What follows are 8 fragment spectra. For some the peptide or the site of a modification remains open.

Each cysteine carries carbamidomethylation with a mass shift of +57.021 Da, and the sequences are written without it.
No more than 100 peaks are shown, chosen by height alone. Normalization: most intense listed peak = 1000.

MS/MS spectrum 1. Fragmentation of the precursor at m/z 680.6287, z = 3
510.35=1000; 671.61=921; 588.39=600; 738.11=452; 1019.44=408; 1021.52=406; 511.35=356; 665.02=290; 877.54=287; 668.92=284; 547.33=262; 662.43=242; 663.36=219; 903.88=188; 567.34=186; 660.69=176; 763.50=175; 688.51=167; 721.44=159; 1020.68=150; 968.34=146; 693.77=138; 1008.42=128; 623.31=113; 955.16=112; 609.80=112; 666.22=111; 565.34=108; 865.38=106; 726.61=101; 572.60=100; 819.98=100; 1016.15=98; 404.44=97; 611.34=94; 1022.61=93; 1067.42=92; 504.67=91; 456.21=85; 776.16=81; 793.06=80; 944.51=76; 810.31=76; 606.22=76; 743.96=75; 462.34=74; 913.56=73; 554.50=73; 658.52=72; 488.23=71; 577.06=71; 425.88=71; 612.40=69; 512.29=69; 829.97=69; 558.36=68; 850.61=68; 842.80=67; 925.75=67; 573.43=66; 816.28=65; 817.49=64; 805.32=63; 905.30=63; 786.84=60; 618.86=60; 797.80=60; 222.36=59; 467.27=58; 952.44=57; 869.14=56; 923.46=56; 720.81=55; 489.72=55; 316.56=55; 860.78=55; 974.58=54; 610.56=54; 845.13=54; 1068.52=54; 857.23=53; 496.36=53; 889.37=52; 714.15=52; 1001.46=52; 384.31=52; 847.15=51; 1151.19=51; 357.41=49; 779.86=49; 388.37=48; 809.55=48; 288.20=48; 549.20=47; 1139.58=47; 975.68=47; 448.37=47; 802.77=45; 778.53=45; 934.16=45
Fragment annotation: [(462.34, "b9-H3PO4²⁺"), (510.35, "y9²⁺"), (567.34, "y5"), (588.39, "y10²⁺"), (688.51, "y12²⁺ or b13-H3PO4²⁺"), (693.77, "b12²⁺"), (738.11, "y13²⁺ or b14-H3PO4²⁺"), (786.84, "b14²⁺"), (865.38, "b8"), (903.88, "b16²⁺"), (923.46, "b9-H3PO4"), (1019.44, "y9"), (1021.52, "b9"), (1022.61, "b9 isotope")]
Best match: [Gln->pyro-Glu]-QAS[Phospho]SEVSLRPTS[Phospho]SVFSSK
Confidence: very low, 35%
Lower-ranked matches: [Gln->pyro-Glu]-QASS[Phospho]EVSLRPTS[Phospho]SVFSSK (very low, 30%); [Gln->pyro-Glu]-QAS[Phospho]SEVSLRPT[Phospho]SSVFSSK (very low, 10%); [Gln->pyro-Glu]-QASS[Phospho]EVSLRPT[Phospho]SSVFSSK (very low, 5%)
Too few site-determining ions to place the modification firmly.

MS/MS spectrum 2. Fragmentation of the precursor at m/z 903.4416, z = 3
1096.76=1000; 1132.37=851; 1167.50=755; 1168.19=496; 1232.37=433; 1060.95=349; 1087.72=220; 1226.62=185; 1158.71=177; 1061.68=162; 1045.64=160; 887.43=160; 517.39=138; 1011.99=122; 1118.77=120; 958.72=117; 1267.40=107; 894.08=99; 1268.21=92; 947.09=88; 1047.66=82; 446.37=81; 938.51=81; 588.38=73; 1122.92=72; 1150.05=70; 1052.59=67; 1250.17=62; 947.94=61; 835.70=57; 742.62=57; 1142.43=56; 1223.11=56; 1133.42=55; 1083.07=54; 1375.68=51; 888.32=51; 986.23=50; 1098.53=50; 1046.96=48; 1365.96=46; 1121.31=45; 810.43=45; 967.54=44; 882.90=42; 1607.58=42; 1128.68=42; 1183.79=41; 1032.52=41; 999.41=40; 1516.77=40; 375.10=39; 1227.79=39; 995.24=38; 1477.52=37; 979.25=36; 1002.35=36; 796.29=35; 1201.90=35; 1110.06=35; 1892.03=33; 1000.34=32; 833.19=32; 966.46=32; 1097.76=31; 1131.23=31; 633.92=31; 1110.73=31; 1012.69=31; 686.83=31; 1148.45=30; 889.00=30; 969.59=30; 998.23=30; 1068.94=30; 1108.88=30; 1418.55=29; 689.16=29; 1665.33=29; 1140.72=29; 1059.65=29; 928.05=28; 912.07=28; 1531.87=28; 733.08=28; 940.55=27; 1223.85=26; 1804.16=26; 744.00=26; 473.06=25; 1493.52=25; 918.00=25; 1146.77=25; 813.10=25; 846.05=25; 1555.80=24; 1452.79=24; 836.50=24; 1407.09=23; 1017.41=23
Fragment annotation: [(446.37, "y4"), (517.39, "y5"), (588.38, "y6"), (887.43, "y9"), (888.32, "y9 isotope"), (940.55, "y10-H2O"), (947.09, "b20²⁺"), (958.72, "y10"), (969.59, "b10"), (998.23, "y21²⁺"), (1045.64, "y11"), (1047.66, "b23-H3PO4²⁺"), (1060.95, "b22²⁺"), (1087.72, "b23-H2O²⁺"), (1096.76, "b23²⁺"), (1110.06, "y23²⁺"), (1118.77, "b25-H3PO4²⁺"), (1128.68, "b12-H3PO4"), (1132.37, "b24²⁺"), (1140.72, "y12-H2O"), (1158.71, "y12"), (1167.50, "b25²⁺"), (1226.62, "b12"), (1227.79, "b12 isotope"), (1232.37, "b26²⁺"), (1267.40, "b27²⁺"), (1452.79, "b16-H3PO4")]
Best match: SLTTSGS[Phospho]AALQEPGAVLSAAEVAAAEAR
Confidence: low, 55%
Lower-ranked matches: SLTTSGSAALQEPGAVLS[Phospho]AAEVAAAEAR (very low, 20%); S[Phospho]LTTSGSAALQEPGAVLSAAEVAAAEAR (very low, 10%)
Too few site-determining ions to place the modification firmly.

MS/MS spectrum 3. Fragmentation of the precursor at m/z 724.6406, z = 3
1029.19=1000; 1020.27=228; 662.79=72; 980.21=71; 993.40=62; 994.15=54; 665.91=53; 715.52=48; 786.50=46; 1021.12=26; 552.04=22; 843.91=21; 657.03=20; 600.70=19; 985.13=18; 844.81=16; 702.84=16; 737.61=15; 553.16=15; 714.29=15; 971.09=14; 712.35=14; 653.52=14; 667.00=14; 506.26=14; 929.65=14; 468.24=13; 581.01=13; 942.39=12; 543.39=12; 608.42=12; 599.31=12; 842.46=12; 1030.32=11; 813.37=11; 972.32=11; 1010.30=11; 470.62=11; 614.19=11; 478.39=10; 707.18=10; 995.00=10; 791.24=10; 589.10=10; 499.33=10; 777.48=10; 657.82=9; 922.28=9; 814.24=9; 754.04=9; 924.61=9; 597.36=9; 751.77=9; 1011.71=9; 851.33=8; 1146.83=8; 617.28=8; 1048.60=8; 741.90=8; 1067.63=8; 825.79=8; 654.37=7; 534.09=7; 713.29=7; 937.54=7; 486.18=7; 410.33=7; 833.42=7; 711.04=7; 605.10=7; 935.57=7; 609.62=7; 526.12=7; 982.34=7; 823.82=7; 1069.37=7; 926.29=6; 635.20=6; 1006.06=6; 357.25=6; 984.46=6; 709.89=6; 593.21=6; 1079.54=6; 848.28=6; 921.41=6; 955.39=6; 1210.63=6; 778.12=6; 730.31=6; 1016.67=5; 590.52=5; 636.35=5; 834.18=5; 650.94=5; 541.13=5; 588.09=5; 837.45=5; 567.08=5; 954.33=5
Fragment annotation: [(552.04, "b9²⁺"), (665.91, "b12²⁺"), (786.50, "b14²⁺"), (843.91, "b15²⁺"), (980.21, "b19-H3PO4²⁺"), (993.40, "b18²⁺"), (1020.27, "b19-H2O²⁺"), (1029.19, "b19²⁺")]
Best match: TM[Oxidation]RTM[Oxidation]DS[Phospho]PAGGLQLDGNQAP
Confidence: fairly high, 85%
Lower-ranked matches: T[Phospho]M[Oxidation]RTM[Oxidation]DSPAGGLQLDGNQAP (very low, 5%)
Too few site-determining ions to place the modification firmly.
Elemental formula: C83H139N26O36PS2
Precursor error: -1.1 ppm

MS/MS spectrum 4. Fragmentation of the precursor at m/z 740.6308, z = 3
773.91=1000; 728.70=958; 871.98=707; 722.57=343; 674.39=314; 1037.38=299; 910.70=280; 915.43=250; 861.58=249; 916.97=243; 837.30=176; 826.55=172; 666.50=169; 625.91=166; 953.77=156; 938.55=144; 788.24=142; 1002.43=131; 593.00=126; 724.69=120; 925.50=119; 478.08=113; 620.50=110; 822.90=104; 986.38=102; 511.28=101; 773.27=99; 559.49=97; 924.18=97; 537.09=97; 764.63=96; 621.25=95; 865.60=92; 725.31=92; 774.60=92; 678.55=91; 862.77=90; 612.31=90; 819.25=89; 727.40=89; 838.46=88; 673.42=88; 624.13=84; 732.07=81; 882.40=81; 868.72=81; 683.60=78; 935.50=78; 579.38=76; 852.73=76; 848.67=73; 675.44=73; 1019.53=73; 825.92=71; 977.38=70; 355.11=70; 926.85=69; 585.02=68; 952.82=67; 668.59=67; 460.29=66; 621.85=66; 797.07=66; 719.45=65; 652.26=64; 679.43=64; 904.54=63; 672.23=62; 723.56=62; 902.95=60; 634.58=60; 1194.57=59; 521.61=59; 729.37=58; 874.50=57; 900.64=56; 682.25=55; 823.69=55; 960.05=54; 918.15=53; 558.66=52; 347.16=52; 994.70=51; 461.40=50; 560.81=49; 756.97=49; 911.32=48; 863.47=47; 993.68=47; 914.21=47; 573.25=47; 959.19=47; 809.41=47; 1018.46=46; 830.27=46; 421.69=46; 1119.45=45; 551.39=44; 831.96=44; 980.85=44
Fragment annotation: [(478.08, "b5 or y8²⁺"), (511.28, "b10-H3PO4²⁺"), (559.49, "y5"), (593.00, "y10-H3PO4²⁺"), (674.39, "y6"), (675.44, "y6 isotope"), (773.91, "y12²⁺ or b13²⁺"), (837.30, "b8"), (838.46, "b8 isotope"), (871.98, "y14²⁺"), (915.43, "y15²⁺"), (924.18, "b16²⁺"), (938.55, "b9"), (1002.43, "y17²⁺"), (1037.38, "b18²⁺"), (1119.45, "b10")]
Best match: SESSSPVYTT[Phospho]M[Oxidation]S[Phospho]LDGQNLK
Confidence: medium, 70%
Lower-ranked matches: SESSSPVYT[Phospho]TM[Oxidation]S[Phospho]LDGQNLK (very low, 10%)
Too few site-determining ions to place the modification firmly.

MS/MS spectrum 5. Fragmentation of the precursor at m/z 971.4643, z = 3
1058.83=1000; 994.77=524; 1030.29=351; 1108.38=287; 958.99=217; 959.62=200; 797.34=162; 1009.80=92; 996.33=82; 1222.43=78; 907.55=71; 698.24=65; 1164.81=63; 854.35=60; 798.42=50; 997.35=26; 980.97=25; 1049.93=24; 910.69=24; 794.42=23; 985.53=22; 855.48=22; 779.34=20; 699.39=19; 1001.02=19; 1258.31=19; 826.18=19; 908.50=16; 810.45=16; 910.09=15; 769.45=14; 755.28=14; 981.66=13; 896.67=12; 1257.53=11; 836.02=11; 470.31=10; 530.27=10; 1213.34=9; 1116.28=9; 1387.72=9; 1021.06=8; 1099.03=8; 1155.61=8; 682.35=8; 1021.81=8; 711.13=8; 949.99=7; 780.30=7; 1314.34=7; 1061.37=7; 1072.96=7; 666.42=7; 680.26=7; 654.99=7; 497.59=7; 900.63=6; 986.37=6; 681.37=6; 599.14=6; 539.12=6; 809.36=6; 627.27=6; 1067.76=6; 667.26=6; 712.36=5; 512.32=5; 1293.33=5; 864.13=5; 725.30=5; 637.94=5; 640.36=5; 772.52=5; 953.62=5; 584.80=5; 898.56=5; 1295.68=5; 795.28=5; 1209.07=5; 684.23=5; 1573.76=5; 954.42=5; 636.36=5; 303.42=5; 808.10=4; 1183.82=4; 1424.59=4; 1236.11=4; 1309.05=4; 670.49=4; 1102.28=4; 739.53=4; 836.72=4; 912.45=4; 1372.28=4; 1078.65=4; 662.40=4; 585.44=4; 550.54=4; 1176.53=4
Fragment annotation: [(698.24, "b7"), (699.39, "b7 isotope"), (794.42, "b16²⁺"), (797.34, "b8"), (798.42, "b8 isotope"), (854.35, "b9"), (855.48, "b9 isotope"), (910.69, "y18²⁺"), (958.99, "y19²⁺"), (980.97, "y21-H3PO4²⁺"), (985.53, "y20-H2O²⁺"), (994.77, "y20²⁺"), (996.33, "b11"), (997.35, "b11 isotope"), (1009.80, "y22-H3PO4²⁺"), (1030.29, "y21²⁺"), (1058.83, "y22²⁺ or y23-H3PO4²⁺"), (1108.38, "y23²⁺"), (1164.81, "y24²⁺"), (1222.43, "y25²⁺")]
Best match: AVDLADLVGAAPAELT[Phospho]AAS[Phospho]SKLSAGSGPGR
Confidence: very low, 15%
Lower-ranked matches: AVDLADLVGAAPAELTAASS[Phospho]KLS[Phospho]AGSGPGR (very low, 15%); AVDLADLVGAAPAELTAAS[Phospho]S[Phospho]KLSAGSGPGR (very low, 10%); AVDLADLVGAAPAELT[Phospho]AASS[Phospho]KLSAGSGPGR (very low, 10%)
Too few site-determining ions to place the modification firmly.

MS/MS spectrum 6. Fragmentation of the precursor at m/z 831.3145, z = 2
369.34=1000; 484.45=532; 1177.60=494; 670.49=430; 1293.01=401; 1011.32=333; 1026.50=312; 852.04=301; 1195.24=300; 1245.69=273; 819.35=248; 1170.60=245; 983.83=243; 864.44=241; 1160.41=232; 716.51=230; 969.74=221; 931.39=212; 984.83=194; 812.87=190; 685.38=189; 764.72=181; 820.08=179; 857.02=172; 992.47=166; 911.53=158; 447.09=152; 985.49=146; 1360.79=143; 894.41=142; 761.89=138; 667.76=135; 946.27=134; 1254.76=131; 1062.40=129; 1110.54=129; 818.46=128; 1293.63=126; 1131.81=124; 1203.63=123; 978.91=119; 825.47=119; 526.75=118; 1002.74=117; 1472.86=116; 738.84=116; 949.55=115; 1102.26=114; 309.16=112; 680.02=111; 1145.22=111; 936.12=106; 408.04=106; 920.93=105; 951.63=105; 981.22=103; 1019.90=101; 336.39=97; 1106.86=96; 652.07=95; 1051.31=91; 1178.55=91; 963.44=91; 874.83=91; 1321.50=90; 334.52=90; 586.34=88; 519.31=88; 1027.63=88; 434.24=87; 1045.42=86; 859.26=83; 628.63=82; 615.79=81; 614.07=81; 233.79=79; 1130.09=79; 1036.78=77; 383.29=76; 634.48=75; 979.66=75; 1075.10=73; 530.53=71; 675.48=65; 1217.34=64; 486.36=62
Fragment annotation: [(369.34, "y3"), (484.45, "y4"), (670.49, "y6"), (894.41, "b9-H3PO4"), (992.47, "b9"), (1062.40, "b10-NH3"), (1110.54, "y10-H2O"), (1160.41, "b11-H2O"), (1293.63, "b12")]
Best match: [Gln->pyro-Glu]-QPSAS[Phospho]S[Phospho]SGFSVDPPR
Confidence: very low, 20%
Lower-ranked matches: [Gln->pyro-Glu]-QPSAS[Phospho]SS[Phospho]GFSVDPPR (very low, 15%); [Gln->pyro-Glu]-QPS[Phospho]ASS[Phospho]SGFSVDPPR (very low, 15%); [Gln->pyro-Glu]-QPS[Phospho]AS[Phospho]SSGFSVDPPR (very low, 15%)
Too few site-determining ions to place the modification firmly.

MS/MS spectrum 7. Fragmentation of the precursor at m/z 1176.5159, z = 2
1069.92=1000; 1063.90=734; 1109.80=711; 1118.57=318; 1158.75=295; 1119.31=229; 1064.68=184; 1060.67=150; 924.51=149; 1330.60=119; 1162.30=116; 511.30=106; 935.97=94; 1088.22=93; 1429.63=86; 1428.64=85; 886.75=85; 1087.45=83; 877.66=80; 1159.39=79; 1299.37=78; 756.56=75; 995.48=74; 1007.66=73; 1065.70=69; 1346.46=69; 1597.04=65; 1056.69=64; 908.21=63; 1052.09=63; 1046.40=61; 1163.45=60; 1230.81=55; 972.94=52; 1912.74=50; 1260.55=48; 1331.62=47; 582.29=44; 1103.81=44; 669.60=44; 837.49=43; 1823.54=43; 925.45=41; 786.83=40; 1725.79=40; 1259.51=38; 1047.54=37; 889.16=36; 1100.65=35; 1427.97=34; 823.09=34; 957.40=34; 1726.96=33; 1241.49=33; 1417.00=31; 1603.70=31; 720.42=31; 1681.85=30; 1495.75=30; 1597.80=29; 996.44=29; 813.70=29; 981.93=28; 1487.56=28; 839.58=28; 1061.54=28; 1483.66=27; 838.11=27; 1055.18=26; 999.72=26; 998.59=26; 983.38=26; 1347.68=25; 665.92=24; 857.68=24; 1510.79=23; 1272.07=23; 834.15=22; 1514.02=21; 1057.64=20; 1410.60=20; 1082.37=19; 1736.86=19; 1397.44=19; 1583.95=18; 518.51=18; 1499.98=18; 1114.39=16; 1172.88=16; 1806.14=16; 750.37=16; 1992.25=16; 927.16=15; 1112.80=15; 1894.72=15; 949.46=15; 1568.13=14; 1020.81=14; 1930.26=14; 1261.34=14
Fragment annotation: [(511.30, "y5"), (582.29, "y6"), (756.56, "y8"), (839.58, "b7"), (886.75, "y18-H3PO4²⁺"), (924.51, "y10"), (925.45, "y10 isotope"), (1007.66, "y20-H3PO4²⁺"), (1056.69, "y20²⁺"), (1162.30, "b10-H3PO4"), (1163.45, "b10-H3PO4 isotope"), (1241.49, "y13-H2O"), (1260.55, "b10"), (1330.60, "b12-H3PO4"), (1331.62, "b12-H3PO4 isotope"), (1410.60, "b12-H2O"), (1428.64, "b12"), (1429.63, "b12 isotope"), (1495.75, "y15-H2O")]
Best match: [Gln->pyro-Glu]-QELESLRS[Phospho]SS[Phospho]PAPASSAPAPAR
Confidence: low, 50%
Lower-ranked matches: [Gln->pyro-Glu]-QELESLRSS[Phospho]S[Phospho]PAPASSAPAPAR (very low, 35%); [Gln->pyro-Glu]-QELESLRS[Phospho]S[Phospho]SPAPASSAPAPAR (very low, 5%)
Too few site-determining ions to place the modification firmly.

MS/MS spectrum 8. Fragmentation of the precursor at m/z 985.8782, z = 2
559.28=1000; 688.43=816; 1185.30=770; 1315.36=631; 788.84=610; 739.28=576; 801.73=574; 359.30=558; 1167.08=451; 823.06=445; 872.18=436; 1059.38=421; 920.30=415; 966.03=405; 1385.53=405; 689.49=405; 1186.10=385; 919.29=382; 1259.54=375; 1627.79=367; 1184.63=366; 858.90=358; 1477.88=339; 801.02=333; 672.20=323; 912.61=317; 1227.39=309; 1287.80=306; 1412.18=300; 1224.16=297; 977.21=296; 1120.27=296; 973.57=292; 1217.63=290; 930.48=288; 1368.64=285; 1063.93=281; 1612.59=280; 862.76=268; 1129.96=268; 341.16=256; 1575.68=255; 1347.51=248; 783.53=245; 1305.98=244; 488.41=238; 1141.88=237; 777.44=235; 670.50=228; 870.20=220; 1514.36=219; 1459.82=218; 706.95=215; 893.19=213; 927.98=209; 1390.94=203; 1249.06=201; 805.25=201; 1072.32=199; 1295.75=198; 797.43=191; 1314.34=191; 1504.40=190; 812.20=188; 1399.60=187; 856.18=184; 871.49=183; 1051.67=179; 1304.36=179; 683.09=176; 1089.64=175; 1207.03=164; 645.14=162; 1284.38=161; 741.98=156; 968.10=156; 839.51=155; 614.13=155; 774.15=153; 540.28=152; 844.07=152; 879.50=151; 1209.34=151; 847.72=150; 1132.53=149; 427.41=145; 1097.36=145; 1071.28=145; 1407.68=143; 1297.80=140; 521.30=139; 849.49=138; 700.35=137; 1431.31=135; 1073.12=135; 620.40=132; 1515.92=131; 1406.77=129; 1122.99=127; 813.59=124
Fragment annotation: [(341.16, "y3-H2O"), (359.30, "y3"), (488.41, "y4"), (559.28, "y5"), (614.13, "b5"), (683.09, "b6-H3PO4"), (688.43, "y6"), (689.49, "y6 isotope"), (783.53, "y7-H2O"), (801.73, "y7"), (823.06, "y14-H3PO4²⁺"), (872.18, "y14²⁺"), (930.48, "y8"), (977.21, "parent-H2O²⁺"), (1059.38, "y9"), (1072.32, "b9-H3PO4"), (1185.30, "b10-H3PO4"), (1186.10, "b10-H3PO4 isotope"), (1259.54, "y11-H3PO4"), (1314.34, "b11-H3PO4"), (1385.53, "b12-H3PO4"), (1406.77, "y12-H3PO4"), (1575.68, "y13"), (1612.59, "b13")]
Best match: DLS[Phospho]AM[Oxidation]S[Phospho]MEELEAELAR
Confidence: fairly high, 85%
Lower-ranked matches: DLS[Phospho]AMS[Phospho]M[Oxidation]EELEAELAR (very low, 10%)
Too few site-determining ions to place the modification firmly.
Elemental formula: C73H125N19O36P2S2
Precursor error: -1.7 ppm

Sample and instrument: The study asks which phosphorylation events depend on the kinase TAR1 in Chlamydomonas reinhardtii under photoautotrophic nitrogen-deficient conditions with air containing 5% CO2. Wild type, the tar1-1 mutant and a third line (C1, probably a complemented line) were sampled at 0, 0.5 and 6 h, with four replicates each, for phosphoproteomics. Phosphopeptide-enriched digests of Chlamydomonas cells analysed by LC-MS/MS on an LTQ Orbitrap. The enzyme used for digestion was trypsin. The instrument was LTQ Orbitrap. Expect fragment mass errors of up to 0.5 m/z.